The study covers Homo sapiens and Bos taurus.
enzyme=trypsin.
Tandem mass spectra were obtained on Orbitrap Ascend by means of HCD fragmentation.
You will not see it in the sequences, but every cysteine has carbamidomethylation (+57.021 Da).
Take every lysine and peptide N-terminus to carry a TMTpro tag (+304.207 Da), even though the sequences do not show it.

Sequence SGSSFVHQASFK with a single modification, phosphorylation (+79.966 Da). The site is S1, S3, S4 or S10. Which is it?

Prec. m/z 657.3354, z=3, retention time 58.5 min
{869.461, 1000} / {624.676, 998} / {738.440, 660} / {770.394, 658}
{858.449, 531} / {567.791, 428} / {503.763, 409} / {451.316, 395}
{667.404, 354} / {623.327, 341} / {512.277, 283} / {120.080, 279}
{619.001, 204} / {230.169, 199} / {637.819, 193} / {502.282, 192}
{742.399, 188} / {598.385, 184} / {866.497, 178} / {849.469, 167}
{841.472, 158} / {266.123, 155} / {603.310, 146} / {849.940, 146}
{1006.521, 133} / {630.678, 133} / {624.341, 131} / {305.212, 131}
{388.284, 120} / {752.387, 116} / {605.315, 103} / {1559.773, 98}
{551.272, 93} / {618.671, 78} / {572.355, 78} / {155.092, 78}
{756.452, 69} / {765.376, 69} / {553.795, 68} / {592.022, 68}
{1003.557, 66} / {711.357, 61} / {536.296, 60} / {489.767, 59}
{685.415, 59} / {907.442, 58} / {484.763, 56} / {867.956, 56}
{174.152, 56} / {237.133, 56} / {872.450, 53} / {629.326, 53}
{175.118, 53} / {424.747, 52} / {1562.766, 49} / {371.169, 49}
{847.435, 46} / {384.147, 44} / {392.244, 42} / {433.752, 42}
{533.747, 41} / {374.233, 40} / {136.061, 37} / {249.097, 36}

S10 bears the modification, and the peptide is SGSSFVHQAS(ph)FK. Take b8^2+ at 567.791, b5 at 770.394 and b6 at 869.461: this evidence fits S10 and not S4. The ions b8^2+ at 567.791, b5 at 770.394 and b6 at 869.461 fit S10 and not S3. ion(s): b8^2+ at 567.791, b5 at 770.394 and b6 at 869.461 | fits: S10 | does not fit: S1.

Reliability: 0.99
Marked peaks: 120.080 [imm(F)]; 237.133 [internal VH]; 266.123 [internal HQ]; 305.212 [cleaved tag]; 392.244 [b1]; 433.752 [y5-H3PO4^2+]; 451.316 [y1]; 502.282 [y6-H3PO4^2+]; 503.763 [b7^2+]; 536.296 [b3]; 551.272 [y6^2+]; 567.791 [b8^2+]; 598.385 [y2]; 603.310 [b9^2+]; 605.315 [b4-H2O]; 623.327 [b4]; 624.676 [parent-H3PO4^3+]; 637.819 [b10-H3PO4^2+]; 667.404 [y3-H3PO4]; 711.357 [b11-H3PO4^2+]; 738.440 [y4-H3PO4]; 742.399 [a5]; 752.387 [b5-H2O]; 765.376 [y3]; 770.394 [b5]; 841.472 [a6]; 866.497 [y5-H3PO4]; 869.461 [b6]; 1003.557 [y6-H3PO4]; 1006.521 [b7]